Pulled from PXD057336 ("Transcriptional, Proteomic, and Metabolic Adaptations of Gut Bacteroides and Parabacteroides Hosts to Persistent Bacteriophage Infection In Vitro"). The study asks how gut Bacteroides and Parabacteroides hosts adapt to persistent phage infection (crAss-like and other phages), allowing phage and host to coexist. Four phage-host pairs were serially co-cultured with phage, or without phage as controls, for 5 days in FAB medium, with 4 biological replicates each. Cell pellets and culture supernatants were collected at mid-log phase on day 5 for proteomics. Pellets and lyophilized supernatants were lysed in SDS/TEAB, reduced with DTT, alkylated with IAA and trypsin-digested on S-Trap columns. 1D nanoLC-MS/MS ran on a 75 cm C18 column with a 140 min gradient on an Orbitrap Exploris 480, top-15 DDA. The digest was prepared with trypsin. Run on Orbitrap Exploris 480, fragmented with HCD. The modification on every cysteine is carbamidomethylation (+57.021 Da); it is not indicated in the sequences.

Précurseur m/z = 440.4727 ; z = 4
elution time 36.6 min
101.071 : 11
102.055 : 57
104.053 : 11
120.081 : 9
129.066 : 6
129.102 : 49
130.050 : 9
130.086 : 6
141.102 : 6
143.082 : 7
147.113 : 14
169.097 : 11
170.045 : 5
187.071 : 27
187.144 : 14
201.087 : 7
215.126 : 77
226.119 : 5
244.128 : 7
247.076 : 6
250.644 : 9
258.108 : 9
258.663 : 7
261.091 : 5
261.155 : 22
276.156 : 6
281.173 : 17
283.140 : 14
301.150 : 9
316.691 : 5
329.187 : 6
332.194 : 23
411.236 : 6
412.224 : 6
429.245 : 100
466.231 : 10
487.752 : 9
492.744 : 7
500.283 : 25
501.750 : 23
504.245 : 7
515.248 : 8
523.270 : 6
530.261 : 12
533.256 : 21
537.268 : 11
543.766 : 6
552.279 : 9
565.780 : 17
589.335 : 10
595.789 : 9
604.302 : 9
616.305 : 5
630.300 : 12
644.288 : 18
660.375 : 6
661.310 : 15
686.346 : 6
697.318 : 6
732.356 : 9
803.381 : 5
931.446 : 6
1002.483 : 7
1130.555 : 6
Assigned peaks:
m/z 147.113: y1 +K
m/z 261.155: y2 +N
m/z 332.194: y3 +A
m/z 429.245: y4 +P
m/z 215.126: y4(2+)
m/z 500.283: y5 +A
m/z 250.644: y5(2+)
m/z 686.346: y7 +GE
m/z 931.446: b8
m/z 466.231: b8(2+)
m/z 1002.483: b9 +A
m/z 501.750: b9(2+)
m/z 537.268: b10(2+) +A
m/z 1130.555: b11 +G
m/z 565.780: b11(2+)
m/z 630.300: b12(2+) +E
m/z 129.102: y1-H2O
m/z 130.086: y1-NH3
m/z 244.128: y2-NH3
m/z 411.236: y4-H2O
m/z 492.744: b9-H2O(2+)
m/z 101.071: internal AG-CO
m/z 129.066: internal AG
m/z 141.102: internal AP-CO
m/z 143.082: internal AA
m/z 169.097: internal AP
m/z 187.071: internal GE
m/z 201.087: internal AE
m/z 247.076: internal DM
m/z 258.108: internal AGE
m/z 261.091: internal ME
m/z 283.140: internal PAN
m/z 102.055: Imm-E
m/z 104.053: Imm-M
Match: KAEKVDMEAAGEAPANK
Confidence in the match: 99%
Modifications: none | Molecular formula: C73H123N21O27S | Calculated monoisotopic mass: 1757.8618 Da | Precursor error: -0.1 ppm | Bonds covered: 9 of 16 | Species: Bacteroides intestinalis | Observed mass: 1757.862 Da